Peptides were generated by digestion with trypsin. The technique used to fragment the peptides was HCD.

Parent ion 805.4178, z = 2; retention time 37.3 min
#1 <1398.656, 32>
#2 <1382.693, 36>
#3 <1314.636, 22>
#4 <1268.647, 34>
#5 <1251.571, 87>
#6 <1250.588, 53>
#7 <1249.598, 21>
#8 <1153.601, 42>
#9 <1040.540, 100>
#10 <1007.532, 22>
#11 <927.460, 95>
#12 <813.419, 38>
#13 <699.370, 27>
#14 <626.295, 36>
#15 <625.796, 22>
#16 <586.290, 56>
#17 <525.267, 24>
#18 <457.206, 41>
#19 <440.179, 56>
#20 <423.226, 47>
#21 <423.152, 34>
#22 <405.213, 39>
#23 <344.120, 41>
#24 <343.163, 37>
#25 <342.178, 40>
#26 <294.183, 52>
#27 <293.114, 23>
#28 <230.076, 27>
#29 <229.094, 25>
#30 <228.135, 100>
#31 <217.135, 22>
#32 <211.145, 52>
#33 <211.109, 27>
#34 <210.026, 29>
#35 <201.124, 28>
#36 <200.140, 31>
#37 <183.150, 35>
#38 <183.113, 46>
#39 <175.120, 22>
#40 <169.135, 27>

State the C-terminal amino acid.
The residue is lysine (K).

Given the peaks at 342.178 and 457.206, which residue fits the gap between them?
Peak-to-peak difference 115.028; matches aspartate (D), residue mass 115.027.

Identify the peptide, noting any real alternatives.
  LNNDLLNNLYEFK [0.99]

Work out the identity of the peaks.
294.183: y(2); 423.226: y(3); 586.290: y(4); 699.370: y(5); 813.419: y(6); 927.460: y(7); 1040.540: y(8); 1268.647: y(10); 1382.693: y(11); 228.135: b(2); 342.178: b(3); 457.206: b(4); 405.213: y(3)-H2O; 211.109: b(2)-NH3; 440.179: b(4)-NH3; 200.140: a(2); 229.094: internal NN; 230.076: internal ND; 293.114: internal YE; 343.163: internal NDL; 344.120: internal NND

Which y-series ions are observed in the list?
y2, y3, y4, y5, y6, y7, y8, y10 and y11.

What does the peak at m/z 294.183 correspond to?
The annotation at m/z 294.183 is y(2), which stands for the last 2 residues (FK), charge 1+.